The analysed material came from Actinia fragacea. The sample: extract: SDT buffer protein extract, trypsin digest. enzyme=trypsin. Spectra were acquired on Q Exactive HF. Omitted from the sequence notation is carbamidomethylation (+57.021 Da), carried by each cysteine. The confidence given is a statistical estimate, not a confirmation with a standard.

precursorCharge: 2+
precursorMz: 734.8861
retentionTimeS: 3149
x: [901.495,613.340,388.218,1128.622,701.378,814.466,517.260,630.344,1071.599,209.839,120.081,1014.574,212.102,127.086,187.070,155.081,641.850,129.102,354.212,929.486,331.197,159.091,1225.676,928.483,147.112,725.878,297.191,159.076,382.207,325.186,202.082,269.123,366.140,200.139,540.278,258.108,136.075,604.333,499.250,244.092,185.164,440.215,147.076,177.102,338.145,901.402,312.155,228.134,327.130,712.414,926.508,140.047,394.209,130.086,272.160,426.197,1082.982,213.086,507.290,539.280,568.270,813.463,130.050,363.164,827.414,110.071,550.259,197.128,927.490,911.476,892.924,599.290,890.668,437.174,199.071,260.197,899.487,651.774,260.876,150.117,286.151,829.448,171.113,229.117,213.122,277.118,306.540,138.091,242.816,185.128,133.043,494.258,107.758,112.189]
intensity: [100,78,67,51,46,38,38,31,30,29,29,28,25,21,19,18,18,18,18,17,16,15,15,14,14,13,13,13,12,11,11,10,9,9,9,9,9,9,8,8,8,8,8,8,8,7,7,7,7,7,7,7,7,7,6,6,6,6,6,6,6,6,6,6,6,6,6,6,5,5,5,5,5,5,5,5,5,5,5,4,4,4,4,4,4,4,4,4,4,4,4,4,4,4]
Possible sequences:
* DAGPGGLSLAIEGPSK (very high)
Mods: none
Chemical formula: C63H105N17O23
Precursor mass error: +0.5 ppm
Bond coverage: 13 of 15
Protein match: Filamin-A-like (LOC116305872, A0A6P8IWE9)
Protein positions: 1643-1658
Fragment matches:
- 901.495: y9
- 613.340: y13^2+
- 388.218: y4
- 1128.622: y12
- 701.378: y7
- 814.466: y8
- 517.260: y5
- 630.344: y6
- 1071.599: y11
- 1014.574: y10
- 212.102: GPG internal
- 127.086: GP-CO internal
- 187.070: b2
- 155.081: GP internal
- 641.850: y14^2+
- 129.102: y1-H2O
- 331.197: y3
- 1225.676: y13
- 147.112: y1
- 725.878: parent-H2O^2+
- 159.076: a2
- 325.186: PGGL internal
- 269.123: GPGG internal
- 540.278: a7
- 604.333: y13-H2O^2+
- 499.250: y5-H2O
- 244.092: b3
- 228.134: GGL internal
- 130.086: y1-NH3
- 272.160: SLA internal
- 568.270: b7
- 550.259: b7-H2O
- 437.174: b6-H2O
- 171.113: GL internal
- 185.128: LA internal